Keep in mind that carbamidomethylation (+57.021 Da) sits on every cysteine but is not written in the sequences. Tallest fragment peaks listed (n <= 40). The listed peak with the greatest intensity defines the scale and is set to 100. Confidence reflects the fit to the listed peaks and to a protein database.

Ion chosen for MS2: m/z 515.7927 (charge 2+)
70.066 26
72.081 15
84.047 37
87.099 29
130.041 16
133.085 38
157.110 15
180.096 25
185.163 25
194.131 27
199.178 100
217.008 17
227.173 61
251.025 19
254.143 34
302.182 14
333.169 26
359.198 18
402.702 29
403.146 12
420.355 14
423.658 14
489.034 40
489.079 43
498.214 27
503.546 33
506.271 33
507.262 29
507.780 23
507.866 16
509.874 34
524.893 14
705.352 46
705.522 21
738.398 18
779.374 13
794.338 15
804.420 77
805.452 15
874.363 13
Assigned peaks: 72.081 -> imm V | 199.178 -> a2 | 227.173 -> b2 | 403.146 -> internal-SDEA | 705.352 -> y6 | 804.420 -> y7
Leading candidate: LLVSDEARK
Confidence: 0.70

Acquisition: The analysed material came from Morus alba. Experimental condition: material: suspension culture cells; extract: total protein, phenol extraction, tryptic digest; time: 24 h. The digesting enzyme was trypsin. Mass spectrometer 6550 iFunnel Q-TOF LC/MS, fragmentation CID.